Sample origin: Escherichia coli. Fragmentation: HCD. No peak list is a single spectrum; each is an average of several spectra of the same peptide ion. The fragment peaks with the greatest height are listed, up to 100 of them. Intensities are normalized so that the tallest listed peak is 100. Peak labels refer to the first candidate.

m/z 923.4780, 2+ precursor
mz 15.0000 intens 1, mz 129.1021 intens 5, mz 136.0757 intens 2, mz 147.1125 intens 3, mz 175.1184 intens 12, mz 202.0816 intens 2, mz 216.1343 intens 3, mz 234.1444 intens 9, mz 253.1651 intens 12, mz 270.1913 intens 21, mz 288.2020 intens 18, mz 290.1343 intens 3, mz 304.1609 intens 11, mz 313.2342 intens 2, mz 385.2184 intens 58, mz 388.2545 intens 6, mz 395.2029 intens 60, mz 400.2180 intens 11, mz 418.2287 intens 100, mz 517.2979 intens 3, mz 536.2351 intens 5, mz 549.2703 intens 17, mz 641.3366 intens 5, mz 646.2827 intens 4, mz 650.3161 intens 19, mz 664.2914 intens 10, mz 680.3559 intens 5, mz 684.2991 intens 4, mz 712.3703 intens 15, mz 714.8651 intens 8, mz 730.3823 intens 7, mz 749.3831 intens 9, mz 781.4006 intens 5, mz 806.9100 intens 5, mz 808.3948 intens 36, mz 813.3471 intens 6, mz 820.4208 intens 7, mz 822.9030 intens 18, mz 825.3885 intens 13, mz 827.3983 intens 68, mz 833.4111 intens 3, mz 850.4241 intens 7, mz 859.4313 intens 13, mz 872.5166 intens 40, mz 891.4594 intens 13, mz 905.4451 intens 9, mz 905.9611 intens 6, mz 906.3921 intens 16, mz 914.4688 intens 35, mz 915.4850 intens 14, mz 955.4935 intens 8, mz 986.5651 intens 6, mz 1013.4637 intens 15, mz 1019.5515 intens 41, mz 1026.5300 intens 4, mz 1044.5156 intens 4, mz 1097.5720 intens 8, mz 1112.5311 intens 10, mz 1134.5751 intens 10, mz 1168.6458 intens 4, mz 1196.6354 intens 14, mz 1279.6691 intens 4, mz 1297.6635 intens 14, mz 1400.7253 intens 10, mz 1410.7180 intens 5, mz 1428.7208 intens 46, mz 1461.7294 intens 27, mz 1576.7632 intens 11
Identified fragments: y_1-H2O = 129.1021, y_1 = 147.1125, y_2-H2O = 216.1343, y_2 = 234.1444, b_2-NH3 = 253.1651, b_2 = 270.1913, b_3 = 385.2184, y_4-H2O = 400.2180, y_4 = 418.2287, y_5 = 549.2703, b_6 = 641.3366, y_6 = 650.3161, b_7 = 712.3703, b_14²⁺ = 714.8651, y_7 = 749.3831, b_16²⁺ = 806.9100, y_8 = 820.4208, b_8 = 827.3983, b_17²⁺ = 850.4241, y_9 = 891.4594, precursor-H2O²⁺ = 914.4688, b_9 = 955.4935, y_10 = 1019.5515, b_10 = 1026.5300, b_11 = 1097.5720, y_11 = 1134.5751, a_12 = 1168.6458, b_12 = 1196.6354, b_13-H2O = 1279.6691, a_14 = 1400.7253, b_14-H2O = 1410.7180, b_14 = 1428.7208, y_15 = 1461.7294, y_16 = 1576.7632
Best match: IRN[Deamidated]GQAAN[Deamidated]KAAVTMPSSK
Probability: 0.99
Could also be: nothing close
Formula: C76H132N24O27S; Calculated monoisotopic mass: 1844.9414 Da; Intensity explained: 62%; Bonds covered: 13 of 17; Protein: Small ribosomal subunit protein uS8 (rpsH, P0A7W7); Position in protein: 14-31; Taxon: Escherichia coli; Order not fixed by the main ion series: I1-R2, G4-A6, P15-S16